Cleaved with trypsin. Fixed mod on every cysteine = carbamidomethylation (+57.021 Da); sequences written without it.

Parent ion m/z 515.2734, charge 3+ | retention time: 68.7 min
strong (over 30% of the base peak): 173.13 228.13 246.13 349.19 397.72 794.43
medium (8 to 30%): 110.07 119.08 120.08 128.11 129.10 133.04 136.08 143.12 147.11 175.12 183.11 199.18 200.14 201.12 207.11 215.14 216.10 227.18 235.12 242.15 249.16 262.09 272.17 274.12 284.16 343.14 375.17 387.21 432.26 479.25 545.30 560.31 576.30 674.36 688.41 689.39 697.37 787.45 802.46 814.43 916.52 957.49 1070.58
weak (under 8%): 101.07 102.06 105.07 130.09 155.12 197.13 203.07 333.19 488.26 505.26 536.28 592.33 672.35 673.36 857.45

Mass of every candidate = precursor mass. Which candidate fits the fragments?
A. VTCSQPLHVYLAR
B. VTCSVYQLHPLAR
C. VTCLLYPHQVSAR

C. The b and y ions that match come to 4 for A, 4 for B and 14 for C.

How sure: 99%
Assignments:
| m/z | ion |
|---|---|
| 175.12 | y1 |
| 333.19 | y3 |
| 432.26 | y4 |
| 560.31 | y5 |
| 697.37 | y6 |
| 349.19 | y6^2+ |
| 794.43 | y7 |
| 397.72 | y7^2+ |
| 957.49 | y8 |
| 479.25 | y8^2+ |
| 1070.58 | y9 |
| 592.33 | y10^2+ |
| 672.35 | y11^2+ |
| 201.12 | b2 |
| 183.11 | b2-H2O |
| 343.14 | b3-H2O |
| 173.13 | a2 |
| 199.18 | internal LL-CO |
| 200.14 | internal QV-CO |
| 227.18 | internal LL |
| 228.13 | internal QV |
| 246.13 | internal CL-CO |
| 262.09 | internal TC |
| 274.12 | internal CL |
| 375.17 | internal TCL |
| 387.21 | internal CLL |
| 488.26 | internal TCLL |
| 101.07 | imm Q |
| 110.07 | imm H |
| 133.04 | imm C(cam) |
| 136.08 | imm Y |